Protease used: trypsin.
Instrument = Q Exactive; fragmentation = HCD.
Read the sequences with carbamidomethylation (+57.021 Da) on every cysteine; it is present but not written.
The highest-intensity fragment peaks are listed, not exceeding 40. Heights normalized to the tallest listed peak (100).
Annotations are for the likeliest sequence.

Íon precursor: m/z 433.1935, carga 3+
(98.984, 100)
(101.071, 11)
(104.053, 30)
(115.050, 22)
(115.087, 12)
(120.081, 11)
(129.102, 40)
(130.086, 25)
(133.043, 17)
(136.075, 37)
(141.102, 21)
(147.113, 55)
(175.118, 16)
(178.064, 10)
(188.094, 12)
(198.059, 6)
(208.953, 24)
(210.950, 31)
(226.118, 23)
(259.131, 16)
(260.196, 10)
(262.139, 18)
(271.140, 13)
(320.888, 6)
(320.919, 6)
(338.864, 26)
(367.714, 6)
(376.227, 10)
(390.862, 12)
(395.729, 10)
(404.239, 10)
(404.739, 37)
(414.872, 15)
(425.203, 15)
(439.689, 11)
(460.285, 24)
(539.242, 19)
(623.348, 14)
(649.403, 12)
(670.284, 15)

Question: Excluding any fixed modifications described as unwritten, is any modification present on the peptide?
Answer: Yes. The peptide carries the following: a diglycine remnant of ubiquitin on K2.

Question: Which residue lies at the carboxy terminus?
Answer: Lysine, K.

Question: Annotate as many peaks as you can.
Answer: 147.113 -> y1, 262.139 -> y2, 425.203 -> y3, 539.242 -> y4, 670.284 -> y5, 129.102 -> y1-H2O, 130.086 -> y1-NH3, 439.689 -> y7-NH3²⁺, 133.043 -> a1, 101.071 -> Imm-Q, 104.053 -> Imm-M, 136.075 -> Imm-Y

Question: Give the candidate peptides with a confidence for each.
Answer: CK(+114.04)PQMNYDK
Confidence in the match: 99%

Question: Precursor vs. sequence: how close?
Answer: The deviation from the calculated m/z of 433.1936 is -0.3 ppm.

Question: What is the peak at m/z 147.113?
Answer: The peak at m/z 147.113 comes from y1, that is, the last residue (K), charge 1+.